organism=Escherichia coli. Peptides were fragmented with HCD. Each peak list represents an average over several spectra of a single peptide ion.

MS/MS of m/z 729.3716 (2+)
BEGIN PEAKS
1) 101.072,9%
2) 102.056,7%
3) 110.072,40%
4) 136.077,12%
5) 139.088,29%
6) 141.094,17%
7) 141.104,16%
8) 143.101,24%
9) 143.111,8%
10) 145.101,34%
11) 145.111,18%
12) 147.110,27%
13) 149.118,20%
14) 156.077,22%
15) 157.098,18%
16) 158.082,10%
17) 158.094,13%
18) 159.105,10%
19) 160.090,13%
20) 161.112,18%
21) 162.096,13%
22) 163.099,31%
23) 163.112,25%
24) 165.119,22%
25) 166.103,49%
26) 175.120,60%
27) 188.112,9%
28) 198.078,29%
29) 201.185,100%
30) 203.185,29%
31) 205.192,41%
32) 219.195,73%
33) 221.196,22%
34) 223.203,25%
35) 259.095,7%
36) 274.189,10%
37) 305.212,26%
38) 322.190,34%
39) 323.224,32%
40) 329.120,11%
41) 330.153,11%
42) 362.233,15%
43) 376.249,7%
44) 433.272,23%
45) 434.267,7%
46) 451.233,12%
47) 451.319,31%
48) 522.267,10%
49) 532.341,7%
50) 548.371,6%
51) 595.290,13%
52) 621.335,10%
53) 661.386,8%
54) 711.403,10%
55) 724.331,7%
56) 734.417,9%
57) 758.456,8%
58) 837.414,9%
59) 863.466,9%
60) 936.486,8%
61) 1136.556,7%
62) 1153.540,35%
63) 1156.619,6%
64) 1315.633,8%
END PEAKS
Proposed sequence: (itraq8)-GC(cam)VIESGEFR
P(correct): 99%
Molecular formula: C55[13C]7H100N17[15N]O20S; Calculated mass: 1456.7287 Da; Protein match: Fructoselysine 6-phosphate deglycase (frlB, P0AC00); Protein positions: 239-248
Labelled peaks:
102.06,imm. E
158.09,y1-NH3
175.12,y1
305.21,whole tag
322.19,y2
362.23,b1
451.23,y3
522.27,b2
595.29,y5
621.34,b3
724.33,y6
734.42,b4
837.41,y7
863.47,b5
936.49,y8
1136.56,b8